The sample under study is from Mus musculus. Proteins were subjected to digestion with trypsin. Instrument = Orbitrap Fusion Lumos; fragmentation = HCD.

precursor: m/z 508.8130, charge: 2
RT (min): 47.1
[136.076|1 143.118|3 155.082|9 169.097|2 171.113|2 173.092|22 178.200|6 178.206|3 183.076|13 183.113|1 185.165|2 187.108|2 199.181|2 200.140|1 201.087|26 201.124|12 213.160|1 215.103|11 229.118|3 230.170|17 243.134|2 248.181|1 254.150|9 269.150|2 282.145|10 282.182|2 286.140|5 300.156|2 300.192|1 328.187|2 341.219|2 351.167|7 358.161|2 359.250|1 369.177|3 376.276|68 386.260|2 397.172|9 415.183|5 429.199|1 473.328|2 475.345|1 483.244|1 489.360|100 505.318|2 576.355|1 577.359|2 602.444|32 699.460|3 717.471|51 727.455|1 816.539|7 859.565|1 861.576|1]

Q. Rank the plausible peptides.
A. EAVDILK[+229.1629]
Est. probability: 98%

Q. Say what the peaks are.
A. 489.360 is y2+; 376.276 is y1+; 717.471 is y4+; 602.444 is y3+; 201.087 is b2+; 173.092 is a2+; 230.170 is tag ion; 183.076 is b2-H2O+; 201.124 is int. DI-CO; 215.103 is int. VD; 282.145 is b3-H2O+; 397.172 is b4-H2O+; 816.539 is y5+; 415.183 is b4+; 286.140 is int. AVD; 143.118 is int. AV-CO; 229.118 is int. DI; 699.460 is y4-H2O+; 300.156 is b3+; 187.108 is int. VD-CO; 171.113 is int. AV; 328.187 is int. VDI; 359.250 is y1-NH3+